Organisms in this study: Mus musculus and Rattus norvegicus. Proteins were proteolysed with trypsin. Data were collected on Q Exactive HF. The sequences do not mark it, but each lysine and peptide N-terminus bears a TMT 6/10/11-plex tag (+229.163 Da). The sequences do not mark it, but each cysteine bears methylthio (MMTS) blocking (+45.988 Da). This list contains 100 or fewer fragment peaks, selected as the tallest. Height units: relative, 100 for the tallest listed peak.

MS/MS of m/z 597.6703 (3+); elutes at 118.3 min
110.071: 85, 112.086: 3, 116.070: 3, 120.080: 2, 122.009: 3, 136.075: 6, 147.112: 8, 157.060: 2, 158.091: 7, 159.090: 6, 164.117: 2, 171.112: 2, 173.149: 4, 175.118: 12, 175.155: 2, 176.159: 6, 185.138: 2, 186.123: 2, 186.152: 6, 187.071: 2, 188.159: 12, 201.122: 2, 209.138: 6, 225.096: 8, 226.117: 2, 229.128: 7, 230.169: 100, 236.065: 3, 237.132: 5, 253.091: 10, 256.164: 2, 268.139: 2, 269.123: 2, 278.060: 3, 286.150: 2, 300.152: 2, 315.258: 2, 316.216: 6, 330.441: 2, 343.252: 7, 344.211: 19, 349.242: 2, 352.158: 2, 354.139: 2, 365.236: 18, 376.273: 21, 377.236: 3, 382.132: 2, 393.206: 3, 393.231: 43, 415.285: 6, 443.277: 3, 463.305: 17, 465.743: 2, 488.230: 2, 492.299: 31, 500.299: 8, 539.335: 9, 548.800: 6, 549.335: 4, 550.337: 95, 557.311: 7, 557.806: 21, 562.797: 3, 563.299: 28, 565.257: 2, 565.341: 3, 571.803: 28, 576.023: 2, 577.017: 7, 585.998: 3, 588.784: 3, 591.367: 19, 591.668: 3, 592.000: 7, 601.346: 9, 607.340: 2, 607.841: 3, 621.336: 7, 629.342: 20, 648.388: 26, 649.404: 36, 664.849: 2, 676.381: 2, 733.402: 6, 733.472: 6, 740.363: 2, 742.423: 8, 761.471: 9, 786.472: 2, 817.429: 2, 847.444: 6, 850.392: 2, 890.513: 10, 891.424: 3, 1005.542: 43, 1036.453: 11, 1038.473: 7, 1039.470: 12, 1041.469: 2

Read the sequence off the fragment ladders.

The precursor at m/z 597.6703 with charge 3+ has a neutral mass of 1789.989 Da.

With water plus a proton (19.018) as the starting point, the y ladder from the C-terminus reads:
y1 376.273: +357.255 = K(+229.16)
y2 463.305: +87.032 = S
y3 550.337: +87.032 = S
y4 649.404: +99.067 = V
Step from the final y ion to the whole peptide (MH+): 1141.59 = an open gap

Beginning at a proton (1.007), read the b ions from the N-terminus:
b1 393.231: +392.224 = Y with the terminal +229.16
b2 492.299: +99.068 = V
b3 591.367: +99.068 = V
b4 648.388: +57.021 = G
b5 761.471: +113.083 = L/I
b6 890.513: +129.042 = E
b7 1005.542: +115.029 = D

Between the cleavages of b 1005.542 and y 649.404, by the precursor mass: 137.06 = H

This spectrum was matched to YVVGLEDHVSSK, which has a computed mass of 1789.998 Da. These steps cannot tell L from I.

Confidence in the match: confident
Peak assignments: 110.07: H immonium; 136.08: Y immonium; 171.11: internal GL; 209.14: internal HV-CO; 225.10: internal DH-CO; 230.17: whole tag; 237.13: internal HV; 253.09: internal DH; 256.16: internal VVG; 300.15: internal GLE; 352.16: internal DHV; 365.24: a1; 376.27: y1; 382.13: internal EDH; 393.23: b1; 463.31: y2; 492.30: b2; 550.34: y3; 562.80: b8-H2O++; 571.80: b8++; 591.37: b3; 591.67: p-H2O+++; 621.34: b9++; 648.39: b4; 649.40: y4; 664.85: b10++; 733.47: a5; 761.47: b5; 890.51: b6; 1005.54: b7
Another precursor seems to contribute: NVGELCQR [z=2] - 175.12: y1; 443.28: b2; 500.30: b3; 565.26: y4; 629.34: b4; 742.42: b5; 850.39: y7; 891.42: b6